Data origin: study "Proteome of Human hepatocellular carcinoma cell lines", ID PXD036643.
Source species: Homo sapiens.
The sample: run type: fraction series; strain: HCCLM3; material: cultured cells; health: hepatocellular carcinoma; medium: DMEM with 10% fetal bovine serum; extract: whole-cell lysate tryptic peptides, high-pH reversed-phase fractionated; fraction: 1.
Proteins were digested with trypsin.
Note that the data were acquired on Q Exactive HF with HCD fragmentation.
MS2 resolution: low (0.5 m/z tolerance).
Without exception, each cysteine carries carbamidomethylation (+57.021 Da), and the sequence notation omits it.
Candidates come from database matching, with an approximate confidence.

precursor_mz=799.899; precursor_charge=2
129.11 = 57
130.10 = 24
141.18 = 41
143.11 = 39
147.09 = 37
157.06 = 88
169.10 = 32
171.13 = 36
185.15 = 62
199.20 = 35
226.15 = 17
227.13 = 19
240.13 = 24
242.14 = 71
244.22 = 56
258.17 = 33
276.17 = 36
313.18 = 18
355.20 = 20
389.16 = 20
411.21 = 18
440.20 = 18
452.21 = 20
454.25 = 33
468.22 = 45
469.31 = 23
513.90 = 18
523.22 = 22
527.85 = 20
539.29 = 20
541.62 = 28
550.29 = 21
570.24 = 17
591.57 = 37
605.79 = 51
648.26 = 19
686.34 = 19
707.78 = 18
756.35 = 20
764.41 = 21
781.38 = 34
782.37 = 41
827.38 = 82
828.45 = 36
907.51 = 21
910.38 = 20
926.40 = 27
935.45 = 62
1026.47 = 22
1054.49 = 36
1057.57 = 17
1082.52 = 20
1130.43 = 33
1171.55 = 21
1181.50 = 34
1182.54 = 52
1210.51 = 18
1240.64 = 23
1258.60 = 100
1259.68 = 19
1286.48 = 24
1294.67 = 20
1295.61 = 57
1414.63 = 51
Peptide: unidentified
Neutral mass: 1597.783 Da